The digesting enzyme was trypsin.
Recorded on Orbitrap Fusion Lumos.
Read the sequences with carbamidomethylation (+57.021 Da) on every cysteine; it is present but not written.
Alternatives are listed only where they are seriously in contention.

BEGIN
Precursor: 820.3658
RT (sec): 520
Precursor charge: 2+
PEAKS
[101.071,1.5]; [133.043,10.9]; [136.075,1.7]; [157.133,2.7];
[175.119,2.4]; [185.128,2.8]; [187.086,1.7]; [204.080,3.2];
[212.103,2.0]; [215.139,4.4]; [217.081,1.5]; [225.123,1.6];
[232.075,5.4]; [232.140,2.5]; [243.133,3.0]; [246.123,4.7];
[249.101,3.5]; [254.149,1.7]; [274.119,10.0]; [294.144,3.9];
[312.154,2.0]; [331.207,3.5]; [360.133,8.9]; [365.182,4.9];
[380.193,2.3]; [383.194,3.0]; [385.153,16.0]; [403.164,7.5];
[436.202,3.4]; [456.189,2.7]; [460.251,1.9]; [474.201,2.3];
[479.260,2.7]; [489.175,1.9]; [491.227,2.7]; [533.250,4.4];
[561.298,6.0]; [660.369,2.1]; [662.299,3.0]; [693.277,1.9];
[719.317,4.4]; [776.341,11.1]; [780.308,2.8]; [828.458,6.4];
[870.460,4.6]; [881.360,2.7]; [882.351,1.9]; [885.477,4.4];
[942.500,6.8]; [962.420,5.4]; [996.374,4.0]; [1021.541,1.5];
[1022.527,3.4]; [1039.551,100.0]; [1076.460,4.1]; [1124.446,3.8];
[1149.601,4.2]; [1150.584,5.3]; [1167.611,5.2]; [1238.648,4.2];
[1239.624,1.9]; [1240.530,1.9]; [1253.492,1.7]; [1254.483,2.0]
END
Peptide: LASEYNWGGPESSDK
Confidence in the match: very likely, 90%
Monoisotopic mass: 1638.7162 Da
Mass error: +0.5 ppm
Intensity explained: 12%
Bond coverage: 7 of 14
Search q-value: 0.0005
Residues the ladder does not order: L1-A2, S3-Y5, P10-E11, S12-K15
Assignments: {"776.341": "y8", "962.420": "y9", "719.317": "y7", "1076.460": "y10", "436.202": "y4", "662.299": "y6", "383.194": "b4-18", "185.128": "b2", "157.133": "a2", "136.075": "imm. Y", "254.149": "b3-18"}